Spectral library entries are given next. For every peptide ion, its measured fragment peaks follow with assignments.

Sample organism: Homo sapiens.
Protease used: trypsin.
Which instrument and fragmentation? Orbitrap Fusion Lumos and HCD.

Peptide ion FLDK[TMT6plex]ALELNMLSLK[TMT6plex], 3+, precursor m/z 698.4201
120.080 26 imm(F)
136.075 5
157.133 6 internal-AL-CO
175.118 4
178.318 6
178.338 6
185.128 5 internal-AL
197.128 4
215.139 6 internal-LE-CO
217.135 4
218.095 5 internal-NM-CO
228.134 7 internal-LN
230.170 35 whole tag
233.164 9 a(2)
243.133 7 internal-LE
246.091 4 internal-NM
261.160 4 b(2)
262.151 13
313.242 4
330.270 4
334.188 4
357.178 4 internal-ELN
359.174 6 internal-LNM
376.276 56 y(1)
388.747 8
429.302 5 internal-K[TMT6plex]A
436.776 6
445.290 6
473.293 9 internal-DK[TMT6plex]
489.360 32 y(2)
501.290 4
523.807 4 b(7)++
541.810 4
544.330 12 internal-DK[TMT6plex]A
558.373 4
562.341 4
576.392 100 y(3)
586.376 10 internal-LDK[TMT6plex]
657.414 13 internal-LDK[TMT6plex]A
671.437 7
689.476 55 y(4)
702.884 4 b(10)++
703.385 5 b(10)++ iso1
733.445 9 b(4)
786.455 12
787.427 6
788.410 5
804.479 16 b(5)
805.450 9
806.416 7
820.516 17 y(5)
899.539 9
917.558 15 b(6)
934.557 18 y(6)
956.507 5
957.512 6
958.503 4
1013.592 4
1046.609 19 b(7)
1048.638 5
1159.682 6 b(8)
1176.681 5 y(8)
1177.696 5
1274.727 4
P(correct): 99%

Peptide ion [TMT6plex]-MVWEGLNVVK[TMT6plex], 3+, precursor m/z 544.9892
120.081 5
136.076 4
141.102 2
143.118 7 internal-GL-CO
159.092 5 imm(W)
169.097 3
171.113 3 internal-GL
171.149 2
178.319 4
178.339 3
186.124 10 internal-NV-CO
201.123 2
214.119 3 internal-NV
228.134 5 internal-LN
230.170 19 whole tag
282.181 2
285.156 3 internal-GLN
285.681 2
301.207 2
323.683 4
333.216 3 a(1)
361.212 16 b(1)
372.245 3
376.276 69 y(1)
388.205 2
388.707 2
416.716 3
432.286 4 a(2)
433.297 8
438.272 2
443.282 10
460.280 31 b(2)
475.344 100 y(2)
485.327 2
501.290 3
550.823 2
556.368 3
570.358 6
574.413 17 y(3)
580.316 2
584.396 2
613.387 9
618.362 4 a(3)
646.356 23 b(3)
659.357 5
671.428 4 y(4)-NH3
674.353 3
688.456 17 y(4)
699.425 2
747.407 4 a(4)
775.400 21 b(4)
806.425 7
814.413 4 b(5)-H2O
832.422 64 b(5)
841.504 6
845.480 3
905.494 2
917.511 6 a(6)
945.506 14 b(6)
1001.573 2
1031.546 2
1032.560 2
1059.547 12 b(7)
1060.549 15 b(7) iso1
P(correct): 99%

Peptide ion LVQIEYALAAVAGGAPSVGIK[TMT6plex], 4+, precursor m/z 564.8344
136.075 4 imm(Y)
143.117 11 internal-AV-CO
157.097 7 internal-VG
167.081 8 internal-PS-H2O
171.112 4 internal-AV
178.332 5
185.092 9 internal-PS
185.164 13 a(2)
186.087 8 internal-AGG
197.128 3
212.102 3
213.159 5 b(2)
229.129 6
230.170 8 whole tag
242.150 3 internal-QI
256.165 4 internal-ALA
257.124 6 internal-AGGA
266.150 7
328.199 3
341.180 3 internal-PSVG
341.219 12 b(3)
354.174 3
356.193 3
371.193 3 internal-QIE
376.276 81 y(1)
409.226 3
415.271 28 y(6)++
427.231 3
450.017 3
451.231 3
465.769 4
477.235 4 internal-IEYA
489.360 24 y(2)
491.043 4
498.266 3
501.287 7
509.054 4
522.268 3
536.805 3
546.381 100 y(3)
583.347 5 b(5)
588.268 3
590.319 3
605.295 3
620.398 3
645.449 18 y(4)
684.382 4
701.360 3
704.365 4
718.378 6
732.481 14 y(5)
742.465 4
746.407 6 b(6)
747.401 3
789.422 6
811.521 3 y(6)-H2O
817.445 22 b(7)
829.533 26 y(6)
860.453 5
888.472 5
930.527 10 b(8)
959.517 4
1001.565 10 b(9)
1072.602 7 b(10)
P(correct): 99%

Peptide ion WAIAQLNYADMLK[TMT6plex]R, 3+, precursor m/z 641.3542
110.071 6
120.080 11
132.081 10
136.075 11 imm(Y)
157.133 14 internal-AI-CO
158.096 26
159.091 56 imm(W)
170.060 28
175.119 19 y(1)
178.321 11
183.076 8
185.107 9
185.128 8 internal-AI
187.087 6
197.128 4
198.127 6
200.103 17 internal-AQ
213.102 21
214.154 6
228.134 5 internal-LN
230.128 53 a(2)
230.170 23 whole tag
241.097 23
258.123 60 b(2)
313.188 11 internal-IAQ
326.184 7
371.207 10 b(3)
376.275 7
388.755 37 y(4)++
425.220 4
515.352 4 y(2)-NH3
563.316 7 y(7)++
563.818 8 y(7)++ iso1
620.343 23 y(8)++
620.841 25 y(8)++ iso1
676.882 37 y(9)++
677.383 46 y(9)++ iso1
731.903 6 y(10)-H2O++
732.400 24 y(10)-NH3++
740.911 26 y(10)++
741.412 37 y(10)++ iso1
746.407 4
758.918 5
759.431 9
767.920 5 y(11)-NH3++
768.419 11
776.432 56 y(11)++
776.931 100 y(11)++ iso1
824.462 4 y(12)-NH3++
824.960 6 y(12)-NH3++ iso1
832.972 24 y(12)++
833.473 49
868.489 11 y(13)++
868.991 35
874.494 6 y(5)-NH3
891.531 7 y(5)
945.528 6 y(6)-NH3
962.559 13 y(6)
1125.624 10 y(7)
1222.645 6 y(8)-NH3
1239.669 17 y(8)
1352.750 8 y(9)
1394.719 5
1395.732 8
P(correct): 99%